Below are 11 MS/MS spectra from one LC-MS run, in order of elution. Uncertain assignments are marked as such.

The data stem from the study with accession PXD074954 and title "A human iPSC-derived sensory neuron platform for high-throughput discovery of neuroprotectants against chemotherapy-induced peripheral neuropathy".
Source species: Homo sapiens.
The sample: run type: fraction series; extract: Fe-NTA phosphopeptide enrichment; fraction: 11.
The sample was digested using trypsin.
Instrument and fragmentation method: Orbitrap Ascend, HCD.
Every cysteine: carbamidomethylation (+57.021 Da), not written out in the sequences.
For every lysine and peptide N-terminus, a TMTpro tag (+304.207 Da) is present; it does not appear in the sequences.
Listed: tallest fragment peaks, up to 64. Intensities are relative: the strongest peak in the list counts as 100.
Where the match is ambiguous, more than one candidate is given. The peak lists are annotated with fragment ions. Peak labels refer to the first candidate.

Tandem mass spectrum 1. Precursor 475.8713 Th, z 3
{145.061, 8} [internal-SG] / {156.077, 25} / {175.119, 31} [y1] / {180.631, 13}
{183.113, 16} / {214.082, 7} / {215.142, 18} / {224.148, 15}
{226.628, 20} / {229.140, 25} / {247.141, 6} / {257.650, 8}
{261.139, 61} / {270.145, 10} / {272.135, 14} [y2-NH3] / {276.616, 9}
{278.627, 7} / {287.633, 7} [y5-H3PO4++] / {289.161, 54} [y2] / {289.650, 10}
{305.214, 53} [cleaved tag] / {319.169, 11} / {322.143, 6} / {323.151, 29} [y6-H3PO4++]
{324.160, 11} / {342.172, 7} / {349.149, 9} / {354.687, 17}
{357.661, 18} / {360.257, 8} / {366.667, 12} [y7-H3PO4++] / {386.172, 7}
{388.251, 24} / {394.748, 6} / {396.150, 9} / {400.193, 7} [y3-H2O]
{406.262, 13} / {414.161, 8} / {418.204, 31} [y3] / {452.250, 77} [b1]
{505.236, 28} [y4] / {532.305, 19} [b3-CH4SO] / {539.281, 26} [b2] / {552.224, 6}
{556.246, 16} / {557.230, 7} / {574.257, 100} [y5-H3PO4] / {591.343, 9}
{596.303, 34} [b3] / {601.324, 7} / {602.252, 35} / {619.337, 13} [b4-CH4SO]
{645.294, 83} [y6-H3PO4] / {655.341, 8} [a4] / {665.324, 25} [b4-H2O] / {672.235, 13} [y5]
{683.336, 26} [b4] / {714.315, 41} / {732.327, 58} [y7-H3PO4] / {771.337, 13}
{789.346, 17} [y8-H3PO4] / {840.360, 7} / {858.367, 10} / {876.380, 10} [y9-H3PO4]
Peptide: M(ox)SGSAS(ph)SENR (fairly high) or M(ox)SGSASS(ph)ENR (very low)
Cleavages seen: 9 of 9; Neutral mass: 1424.592 Da; Order not fixed by the main ion series: none

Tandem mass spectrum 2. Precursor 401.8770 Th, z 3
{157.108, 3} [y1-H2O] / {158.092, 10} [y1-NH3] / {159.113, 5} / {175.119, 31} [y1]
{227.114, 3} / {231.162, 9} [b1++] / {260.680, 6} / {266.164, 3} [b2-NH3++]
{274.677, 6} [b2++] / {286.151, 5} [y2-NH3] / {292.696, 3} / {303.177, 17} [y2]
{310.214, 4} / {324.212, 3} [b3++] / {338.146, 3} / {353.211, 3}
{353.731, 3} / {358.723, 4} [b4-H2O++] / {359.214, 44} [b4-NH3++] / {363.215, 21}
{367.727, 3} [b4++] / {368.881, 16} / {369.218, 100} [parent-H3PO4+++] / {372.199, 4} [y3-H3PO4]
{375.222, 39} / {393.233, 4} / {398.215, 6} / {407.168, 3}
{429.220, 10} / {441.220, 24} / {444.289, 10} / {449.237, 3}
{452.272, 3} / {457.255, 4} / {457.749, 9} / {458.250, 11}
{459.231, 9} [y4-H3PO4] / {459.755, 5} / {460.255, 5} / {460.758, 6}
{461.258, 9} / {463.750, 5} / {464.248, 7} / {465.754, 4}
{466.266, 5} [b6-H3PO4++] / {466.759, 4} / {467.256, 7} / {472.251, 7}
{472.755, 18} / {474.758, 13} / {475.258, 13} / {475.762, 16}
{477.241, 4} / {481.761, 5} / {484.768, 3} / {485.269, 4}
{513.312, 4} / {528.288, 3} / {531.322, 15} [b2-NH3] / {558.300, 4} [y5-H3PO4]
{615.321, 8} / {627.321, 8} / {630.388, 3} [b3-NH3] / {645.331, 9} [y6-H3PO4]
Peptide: RSVSS(ph)QR (medium) or RSVS(ph)SQR (very low)
Neutral mass: 1202.609 Da

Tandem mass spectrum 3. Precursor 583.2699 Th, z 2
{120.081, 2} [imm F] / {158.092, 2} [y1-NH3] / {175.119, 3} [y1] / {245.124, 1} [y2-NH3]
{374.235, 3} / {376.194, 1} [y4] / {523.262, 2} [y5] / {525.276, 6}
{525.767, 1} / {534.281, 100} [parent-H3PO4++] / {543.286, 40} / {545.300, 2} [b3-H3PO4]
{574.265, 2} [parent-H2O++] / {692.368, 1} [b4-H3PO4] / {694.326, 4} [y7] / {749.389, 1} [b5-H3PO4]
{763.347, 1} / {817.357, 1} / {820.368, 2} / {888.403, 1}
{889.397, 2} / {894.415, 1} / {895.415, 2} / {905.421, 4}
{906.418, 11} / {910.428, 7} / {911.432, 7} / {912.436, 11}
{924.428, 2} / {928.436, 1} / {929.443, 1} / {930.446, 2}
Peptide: S(ph)GNFGGSR (high)
Cleavages seen: 4 of 7; Neutral mass: 1164.525 Da; Order not fixed by the main ion series: G2-N3, G5-S7

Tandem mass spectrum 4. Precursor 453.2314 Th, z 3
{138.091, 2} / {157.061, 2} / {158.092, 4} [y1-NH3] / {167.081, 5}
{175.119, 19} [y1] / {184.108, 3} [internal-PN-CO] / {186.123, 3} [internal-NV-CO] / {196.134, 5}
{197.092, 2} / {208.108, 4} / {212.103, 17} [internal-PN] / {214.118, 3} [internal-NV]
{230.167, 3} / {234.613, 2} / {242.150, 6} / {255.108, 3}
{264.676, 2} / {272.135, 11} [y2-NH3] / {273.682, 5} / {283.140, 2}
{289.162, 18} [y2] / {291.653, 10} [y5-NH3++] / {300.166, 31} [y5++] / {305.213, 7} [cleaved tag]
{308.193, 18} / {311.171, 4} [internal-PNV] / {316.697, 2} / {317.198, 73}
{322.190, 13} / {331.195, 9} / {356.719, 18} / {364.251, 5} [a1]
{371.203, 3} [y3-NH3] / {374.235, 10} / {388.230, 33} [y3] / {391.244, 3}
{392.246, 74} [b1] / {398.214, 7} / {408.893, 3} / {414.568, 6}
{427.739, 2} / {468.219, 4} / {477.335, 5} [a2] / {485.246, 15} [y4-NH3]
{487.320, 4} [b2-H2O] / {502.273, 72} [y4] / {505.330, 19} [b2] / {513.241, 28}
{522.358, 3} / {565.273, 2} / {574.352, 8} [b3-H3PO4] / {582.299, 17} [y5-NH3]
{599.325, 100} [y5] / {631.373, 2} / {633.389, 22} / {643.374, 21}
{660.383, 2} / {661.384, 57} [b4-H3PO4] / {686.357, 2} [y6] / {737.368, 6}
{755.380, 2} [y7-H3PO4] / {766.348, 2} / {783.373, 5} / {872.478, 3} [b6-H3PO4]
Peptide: SIS(ph)SPNVNR (fairly high) or SISS(ph)PNVNR (very low)
Cleavages seen: 8 of 8; Neutral mass: 1356.672 Da; Order not fixed by the main ion series: none

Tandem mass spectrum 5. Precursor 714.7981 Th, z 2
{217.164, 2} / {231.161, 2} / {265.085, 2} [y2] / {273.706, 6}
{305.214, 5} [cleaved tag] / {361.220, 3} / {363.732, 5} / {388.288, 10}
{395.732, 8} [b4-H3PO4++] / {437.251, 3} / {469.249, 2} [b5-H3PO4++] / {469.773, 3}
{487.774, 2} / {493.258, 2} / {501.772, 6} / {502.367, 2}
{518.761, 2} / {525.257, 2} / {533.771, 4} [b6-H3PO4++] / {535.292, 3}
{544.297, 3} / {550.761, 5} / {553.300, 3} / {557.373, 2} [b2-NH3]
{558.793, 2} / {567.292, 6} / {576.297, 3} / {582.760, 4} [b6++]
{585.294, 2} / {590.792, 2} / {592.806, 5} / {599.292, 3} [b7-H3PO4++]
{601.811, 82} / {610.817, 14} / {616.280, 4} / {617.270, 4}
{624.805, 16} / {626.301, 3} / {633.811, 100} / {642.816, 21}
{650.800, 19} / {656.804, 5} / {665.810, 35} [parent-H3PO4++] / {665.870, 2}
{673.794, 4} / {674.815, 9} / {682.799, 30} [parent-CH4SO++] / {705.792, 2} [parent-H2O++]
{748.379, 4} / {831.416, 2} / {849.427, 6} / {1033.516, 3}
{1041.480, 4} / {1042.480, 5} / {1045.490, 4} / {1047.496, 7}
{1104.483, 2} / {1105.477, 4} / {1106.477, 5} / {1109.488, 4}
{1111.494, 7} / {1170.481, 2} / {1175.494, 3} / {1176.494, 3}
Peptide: RLM(ox)S(ph)M(ox)EMD (fairly high)
Cleavages seen: 1 of 7; Neutral mass: 1427.582 Da; Order not fixed by the main ion series: R1-E6, M7-D8

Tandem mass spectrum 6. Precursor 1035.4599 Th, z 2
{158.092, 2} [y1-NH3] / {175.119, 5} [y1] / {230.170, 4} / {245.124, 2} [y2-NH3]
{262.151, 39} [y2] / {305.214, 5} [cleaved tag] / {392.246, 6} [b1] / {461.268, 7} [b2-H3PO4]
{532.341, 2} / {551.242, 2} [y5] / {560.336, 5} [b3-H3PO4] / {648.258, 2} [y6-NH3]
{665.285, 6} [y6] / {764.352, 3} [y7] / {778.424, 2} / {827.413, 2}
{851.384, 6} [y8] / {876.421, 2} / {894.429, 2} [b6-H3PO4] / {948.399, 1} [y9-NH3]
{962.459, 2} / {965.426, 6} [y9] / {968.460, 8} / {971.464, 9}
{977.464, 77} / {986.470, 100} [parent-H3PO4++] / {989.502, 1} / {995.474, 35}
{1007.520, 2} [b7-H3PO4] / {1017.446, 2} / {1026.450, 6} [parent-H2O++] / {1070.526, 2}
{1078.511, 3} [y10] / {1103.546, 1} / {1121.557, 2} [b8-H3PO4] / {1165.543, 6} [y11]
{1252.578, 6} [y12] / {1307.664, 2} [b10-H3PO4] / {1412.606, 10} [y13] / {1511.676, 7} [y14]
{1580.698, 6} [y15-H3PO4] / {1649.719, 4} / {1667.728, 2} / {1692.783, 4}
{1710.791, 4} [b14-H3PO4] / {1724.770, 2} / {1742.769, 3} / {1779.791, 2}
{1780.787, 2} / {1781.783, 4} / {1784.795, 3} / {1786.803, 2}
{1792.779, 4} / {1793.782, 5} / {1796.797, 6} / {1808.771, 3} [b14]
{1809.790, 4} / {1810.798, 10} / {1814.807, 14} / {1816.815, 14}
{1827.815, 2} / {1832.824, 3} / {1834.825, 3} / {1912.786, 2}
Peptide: SS(ph)VCSSLNSVNSSDSR (high)
Cleavages seen: 13 of 15; Neutral mass: 2068.905 Da; Order not fixed by the main ion series: S12-D14

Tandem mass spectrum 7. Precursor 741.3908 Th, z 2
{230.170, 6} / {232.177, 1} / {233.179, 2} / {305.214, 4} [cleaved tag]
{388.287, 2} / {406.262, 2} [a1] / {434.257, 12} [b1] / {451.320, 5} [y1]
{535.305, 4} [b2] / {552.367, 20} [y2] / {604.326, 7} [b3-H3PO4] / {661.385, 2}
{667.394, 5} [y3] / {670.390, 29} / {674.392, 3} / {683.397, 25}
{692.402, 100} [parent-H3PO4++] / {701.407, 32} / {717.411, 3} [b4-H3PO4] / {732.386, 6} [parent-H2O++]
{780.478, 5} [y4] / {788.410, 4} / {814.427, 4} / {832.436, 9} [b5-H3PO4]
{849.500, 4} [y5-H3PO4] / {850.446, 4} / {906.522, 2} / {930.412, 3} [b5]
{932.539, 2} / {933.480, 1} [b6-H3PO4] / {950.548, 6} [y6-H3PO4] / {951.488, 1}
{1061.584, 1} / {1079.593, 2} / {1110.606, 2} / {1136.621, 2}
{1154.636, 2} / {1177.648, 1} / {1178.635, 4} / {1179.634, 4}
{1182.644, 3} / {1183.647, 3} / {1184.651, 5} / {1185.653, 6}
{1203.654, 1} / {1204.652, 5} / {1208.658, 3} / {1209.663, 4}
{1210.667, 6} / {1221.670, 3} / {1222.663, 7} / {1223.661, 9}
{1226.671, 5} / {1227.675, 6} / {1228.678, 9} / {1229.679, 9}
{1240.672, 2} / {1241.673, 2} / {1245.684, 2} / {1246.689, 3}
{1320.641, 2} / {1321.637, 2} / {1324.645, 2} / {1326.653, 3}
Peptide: ETS(ph)LDTK (high)
Cleavages seen: 6 of 6; Neutral mass: 1480.767 Da; Order not fixed by the main ion series: none

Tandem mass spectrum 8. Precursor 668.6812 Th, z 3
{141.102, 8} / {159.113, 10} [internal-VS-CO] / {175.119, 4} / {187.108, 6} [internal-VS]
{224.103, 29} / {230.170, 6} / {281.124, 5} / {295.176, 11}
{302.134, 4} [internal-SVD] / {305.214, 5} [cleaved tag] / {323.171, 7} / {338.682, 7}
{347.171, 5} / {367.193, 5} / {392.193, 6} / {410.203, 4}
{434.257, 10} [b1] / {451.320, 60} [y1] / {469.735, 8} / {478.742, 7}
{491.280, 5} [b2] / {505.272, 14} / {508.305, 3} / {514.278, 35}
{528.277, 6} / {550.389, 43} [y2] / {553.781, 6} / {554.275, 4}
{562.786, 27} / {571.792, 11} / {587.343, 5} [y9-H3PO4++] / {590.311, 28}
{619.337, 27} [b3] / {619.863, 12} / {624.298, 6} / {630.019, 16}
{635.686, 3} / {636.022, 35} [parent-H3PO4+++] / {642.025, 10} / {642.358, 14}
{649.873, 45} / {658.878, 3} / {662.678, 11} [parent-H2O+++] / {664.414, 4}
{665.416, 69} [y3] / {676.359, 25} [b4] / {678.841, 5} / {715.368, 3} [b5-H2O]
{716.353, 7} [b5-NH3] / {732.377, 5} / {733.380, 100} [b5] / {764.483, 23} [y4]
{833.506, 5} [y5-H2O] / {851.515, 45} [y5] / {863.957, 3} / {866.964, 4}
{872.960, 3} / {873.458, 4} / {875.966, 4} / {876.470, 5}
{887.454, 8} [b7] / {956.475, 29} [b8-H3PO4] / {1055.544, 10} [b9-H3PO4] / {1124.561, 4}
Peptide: EGQGGPGS(ph)VSVDVK (high)
Cleavages seen: 11 of 13; Neutral mass: 2003.022 Da; Order not fixed by the main ion series: P6-G7, S8-V9

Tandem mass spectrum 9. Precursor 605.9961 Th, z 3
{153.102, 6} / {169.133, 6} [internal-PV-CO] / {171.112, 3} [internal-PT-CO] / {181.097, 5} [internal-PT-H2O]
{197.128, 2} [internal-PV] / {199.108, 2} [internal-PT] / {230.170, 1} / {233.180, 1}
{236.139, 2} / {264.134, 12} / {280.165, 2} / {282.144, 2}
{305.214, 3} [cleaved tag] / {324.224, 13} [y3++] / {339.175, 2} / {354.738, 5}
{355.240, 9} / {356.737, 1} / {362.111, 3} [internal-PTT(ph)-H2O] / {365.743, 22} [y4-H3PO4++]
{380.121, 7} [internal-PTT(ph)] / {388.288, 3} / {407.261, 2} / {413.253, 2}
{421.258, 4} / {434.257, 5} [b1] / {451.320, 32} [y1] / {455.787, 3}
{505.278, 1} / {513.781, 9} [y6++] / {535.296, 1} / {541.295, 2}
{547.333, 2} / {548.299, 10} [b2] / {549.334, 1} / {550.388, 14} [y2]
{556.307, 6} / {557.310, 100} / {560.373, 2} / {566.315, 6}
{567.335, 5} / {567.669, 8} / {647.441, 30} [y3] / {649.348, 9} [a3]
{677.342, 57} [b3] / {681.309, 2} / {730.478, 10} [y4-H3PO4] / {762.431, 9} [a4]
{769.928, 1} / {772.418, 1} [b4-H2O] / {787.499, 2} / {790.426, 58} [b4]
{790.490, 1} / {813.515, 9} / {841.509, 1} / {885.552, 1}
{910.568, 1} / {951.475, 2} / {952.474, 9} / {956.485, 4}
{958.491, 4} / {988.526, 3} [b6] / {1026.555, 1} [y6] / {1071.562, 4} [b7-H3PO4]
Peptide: ENELPTT(ph)PVK (high)
Cleavages seen: 8 of 9; Neutral mass: 1814.966 Da; Order not fixed by the main ion series: P5-T6

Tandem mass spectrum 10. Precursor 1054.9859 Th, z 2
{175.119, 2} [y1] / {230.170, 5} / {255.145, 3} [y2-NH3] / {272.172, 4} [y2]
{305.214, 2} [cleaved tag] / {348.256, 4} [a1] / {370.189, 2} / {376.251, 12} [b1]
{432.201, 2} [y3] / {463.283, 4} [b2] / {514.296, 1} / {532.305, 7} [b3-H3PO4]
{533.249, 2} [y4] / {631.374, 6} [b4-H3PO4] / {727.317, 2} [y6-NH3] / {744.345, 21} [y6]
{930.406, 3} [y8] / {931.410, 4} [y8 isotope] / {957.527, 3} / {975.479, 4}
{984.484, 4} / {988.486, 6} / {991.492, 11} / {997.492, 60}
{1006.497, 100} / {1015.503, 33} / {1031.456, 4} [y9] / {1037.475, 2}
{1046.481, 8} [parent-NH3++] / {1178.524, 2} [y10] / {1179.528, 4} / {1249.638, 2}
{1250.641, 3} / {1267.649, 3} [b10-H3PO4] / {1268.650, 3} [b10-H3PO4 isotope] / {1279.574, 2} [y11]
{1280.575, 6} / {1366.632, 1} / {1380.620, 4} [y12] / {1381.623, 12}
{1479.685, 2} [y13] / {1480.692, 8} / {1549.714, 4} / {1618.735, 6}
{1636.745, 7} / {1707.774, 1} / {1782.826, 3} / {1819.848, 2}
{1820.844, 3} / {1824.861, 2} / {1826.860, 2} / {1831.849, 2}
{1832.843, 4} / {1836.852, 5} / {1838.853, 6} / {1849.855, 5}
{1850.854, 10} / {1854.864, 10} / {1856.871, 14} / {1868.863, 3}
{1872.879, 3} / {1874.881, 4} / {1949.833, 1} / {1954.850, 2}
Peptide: ASS(ph)VTTFTGEPNTCPR (high)
Cleavages seen: 13 of 15; Neutral mass: 2107.957 Da; Order not fixed by the main ion series: G9-E10, P11-N12

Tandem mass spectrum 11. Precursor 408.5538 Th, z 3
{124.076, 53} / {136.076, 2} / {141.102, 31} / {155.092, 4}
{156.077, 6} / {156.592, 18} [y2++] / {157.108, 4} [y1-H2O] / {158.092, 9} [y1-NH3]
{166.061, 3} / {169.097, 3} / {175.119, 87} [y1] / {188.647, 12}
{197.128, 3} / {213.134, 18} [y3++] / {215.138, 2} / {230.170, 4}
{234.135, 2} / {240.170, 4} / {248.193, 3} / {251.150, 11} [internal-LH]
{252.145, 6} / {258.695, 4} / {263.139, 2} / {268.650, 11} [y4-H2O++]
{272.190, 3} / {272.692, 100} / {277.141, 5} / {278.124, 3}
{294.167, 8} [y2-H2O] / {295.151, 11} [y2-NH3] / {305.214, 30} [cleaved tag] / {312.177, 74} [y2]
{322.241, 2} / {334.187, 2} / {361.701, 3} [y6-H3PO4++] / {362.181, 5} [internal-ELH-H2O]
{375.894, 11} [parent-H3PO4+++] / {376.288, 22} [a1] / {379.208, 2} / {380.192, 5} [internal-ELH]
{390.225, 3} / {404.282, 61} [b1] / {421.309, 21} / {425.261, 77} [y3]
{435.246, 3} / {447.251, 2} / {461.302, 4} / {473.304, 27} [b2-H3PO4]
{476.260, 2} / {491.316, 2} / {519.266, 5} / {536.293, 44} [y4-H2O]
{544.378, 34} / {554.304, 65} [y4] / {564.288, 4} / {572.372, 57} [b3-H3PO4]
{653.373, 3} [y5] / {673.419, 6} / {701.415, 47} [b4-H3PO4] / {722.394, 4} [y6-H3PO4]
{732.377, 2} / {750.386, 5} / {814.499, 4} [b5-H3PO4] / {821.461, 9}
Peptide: VS(ph)VELHR (high)
Cleavages seen: 6 of 6; Neutral mass: 1222.640 Da; Order not fixed by the main ion series: none